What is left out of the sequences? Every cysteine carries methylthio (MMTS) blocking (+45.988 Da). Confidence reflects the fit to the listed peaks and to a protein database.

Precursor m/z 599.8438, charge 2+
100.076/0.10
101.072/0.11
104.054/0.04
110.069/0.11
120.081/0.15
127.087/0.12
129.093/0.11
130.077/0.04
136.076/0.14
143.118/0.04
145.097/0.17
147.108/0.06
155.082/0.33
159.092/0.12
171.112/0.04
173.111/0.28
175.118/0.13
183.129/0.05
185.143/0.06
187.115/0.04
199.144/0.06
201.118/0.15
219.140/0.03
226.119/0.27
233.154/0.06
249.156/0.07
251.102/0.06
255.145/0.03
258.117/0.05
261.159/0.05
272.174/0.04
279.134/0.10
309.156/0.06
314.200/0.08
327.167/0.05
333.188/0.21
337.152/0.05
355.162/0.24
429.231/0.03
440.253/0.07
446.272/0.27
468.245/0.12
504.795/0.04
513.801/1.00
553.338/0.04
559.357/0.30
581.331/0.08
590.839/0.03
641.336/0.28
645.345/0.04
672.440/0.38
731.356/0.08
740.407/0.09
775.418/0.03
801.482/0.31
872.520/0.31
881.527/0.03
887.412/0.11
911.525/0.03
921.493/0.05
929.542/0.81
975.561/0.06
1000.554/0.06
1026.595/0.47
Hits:
#1 ATPGAELLLGTR - 99%
Modified residues: none
Precursor error: +1.1 ppm
Backbone bonds with an ion: 9 of 11
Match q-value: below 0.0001
Observed mass: 1197.673 Da
Peak annotations: 143.12 int LG-CO | 145.10 a2 | 155.08 b2-H2O | 171.11 int LG | 175.12 y1 | 226.12 int PGA | 309.16 b4-H2O | 327.17 b4 | 333.19 y3 | 355.16 int PGAE | 446.27 y4 | 468.25 int PGAEL | 504.80 y10-H2O 2+ | 513.80 y10 2+ | 559.36 y5 | 581.33 int PGAELL | 590.84 p-H2O 2+ | 672.44 y6 | 801.48 y7 | 872.52 y8 | 911.53 y9-H2O | 929.54 y9 | 1026.60 y10

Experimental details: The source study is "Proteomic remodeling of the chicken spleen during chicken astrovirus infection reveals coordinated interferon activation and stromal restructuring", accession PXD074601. Sample species: Gallus gallus. Spleen homogenized in SDS buffer, FASP digestion with trypsin/LysC after TCEP reduction and MMTS alkylation; nanoAcquity UPLC RP-18 160 min gradient, Q Exactive, data-dependent top-12 MS/MS, label-free quantification. Sample details: strain: specific-pathogen-free White Leghorn; material: spleen; time: 4 days post-infection. Digestion was done with trypsin. Mass spectrometer: Q Exactive.